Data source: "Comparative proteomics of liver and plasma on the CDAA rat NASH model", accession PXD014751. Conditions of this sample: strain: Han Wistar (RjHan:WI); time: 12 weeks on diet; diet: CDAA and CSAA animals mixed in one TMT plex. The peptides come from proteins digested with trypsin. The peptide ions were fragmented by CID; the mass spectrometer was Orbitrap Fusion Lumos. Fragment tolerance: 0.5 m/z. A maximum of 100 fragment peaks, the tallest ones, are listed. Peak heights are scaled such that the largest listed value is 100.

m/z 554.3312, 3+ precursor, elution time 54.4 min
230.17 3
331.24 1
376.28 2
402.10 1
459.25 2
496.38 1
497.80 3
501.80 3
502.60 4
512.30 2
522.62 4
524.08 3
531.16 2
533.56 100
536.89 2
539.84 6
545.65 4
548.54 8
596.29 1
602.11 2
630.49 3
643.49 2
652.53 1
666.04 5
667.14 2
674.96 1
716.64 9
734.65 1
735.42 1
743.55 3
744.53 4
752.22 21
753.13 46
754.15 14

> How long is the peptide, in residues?
9 residues in total.

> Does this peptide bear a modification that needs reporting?
Yes. Modification list: a TMT 6/10/11-plex tag on the N-terminus, carbamidomethylation on C6, a TMT 6/10/11-plex tag on K8 and a TMT 6/10/11-plex tag on K9.

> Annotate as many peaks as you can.
  376.28 y1 +K[TMT6plex]
  497.80 y4^2+ +C[Carbamidomethyl]TK[TMT6plex]
  533.56 y5^2+ +A
  602.11 y6^2+ +H
  630.49 y7^2+ +G
  666.04 y8^2+ +A
  643.49 b8^2+
  716.64 y2-NH3
  548.54 precursor-H2O^3+

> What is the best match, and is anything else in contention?
1) [TMT6plex]-TAGHAC[Carbamidomethyl]TK[TMT6plex]K[TMT6plex] (prob. 98%)

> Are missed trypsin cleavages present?
Missed after K8; count 1.

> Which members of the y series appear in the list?
y1, y4, y5, y6, y7 and y8.

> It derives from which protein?
Fructose-bisphosphate aldolase B (Aldob, P00884), residues 235 to 243.

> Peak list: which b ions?
b8.